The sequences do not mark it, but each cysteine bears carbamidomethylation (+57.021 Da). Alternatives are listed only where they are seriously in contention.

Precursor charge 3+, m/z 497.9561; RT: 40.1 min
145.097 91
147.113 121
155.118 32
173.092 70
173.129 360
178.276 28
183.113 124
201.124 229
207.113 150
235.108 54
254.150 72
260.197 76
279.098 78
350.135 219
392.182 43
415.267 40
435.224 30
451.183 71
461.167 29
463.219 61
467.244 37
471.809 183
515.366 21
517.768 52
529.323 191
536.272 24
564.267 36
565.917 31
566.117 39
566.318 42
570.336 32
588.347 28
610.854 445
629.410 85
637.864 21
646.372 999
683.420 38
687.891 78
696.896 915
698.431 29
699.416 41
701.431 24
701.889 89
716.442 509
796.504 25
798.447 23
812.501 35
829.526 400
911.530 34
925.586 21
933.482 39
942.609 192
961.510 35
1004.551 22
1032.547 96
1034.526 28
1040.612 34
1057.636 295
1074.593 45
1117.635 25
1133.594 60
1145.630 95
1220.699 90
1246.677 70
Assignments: 147.113 y1 +K | 260.197 y2 +I | 515.366 y4 +RV | 629.410 y5 +N | 716.442 y6 +S | 829.526 y7 +L | 415.267 y7++ | 942.609 y8 +L | 471.809 y8++ | 1057.636 y9 +D | 529.323 y9++ | 1220.699 y10 +Y | 610.854 y10++ | 646.372 y11++ +A | 696.896 y12++ +T | 201.124 b2 +VT | 435.224 b4 +AY | 1133.594 b10 | 698.431 y6-H2O | 699.416 y6-NH3 | 812.501 y7-NH3 | 925.586 y8-NH3 | 1040.612 y9-NH3 | 637.864 y11-NH3++ | 687.891 y12-H2O++ | 183.113 b2-H2O | 254.150 b3-H2O | 173.129 a2 | 145.097 int TA-CO | 173.092 int TA | 207.113 int AY-CO | 235.108 int AY | 279.098 int YD | 350.135 int AYD | 392.182 int YDL | 451.183 int TAYD | 463.219 int AYDL
Rank 1: VTAYDLLSNRVIK (0.99)
Modified residues: none
Molecular formula: C67H114N18O20
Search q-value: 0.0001
Taxon: Homo sapiens
Residues the ladder does not order: none

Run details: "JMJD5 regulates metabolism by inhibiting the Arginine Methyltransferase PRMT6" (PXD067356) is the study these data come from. The study covers Homo sapiens and Mus musculus. PAC digest on HILIC beads (KingFisher) with trypsin; nanoLC on 25 cm Aurora C18 column, 70 min gradient; Orbitrap Fusion Lumos, DIA mode (45 windows). The sample: genotype: JMJD5 wild type. Protease used: trypsin. Recorded with HCD fragmentation (instrument: Orbitrap Fusion Lumos).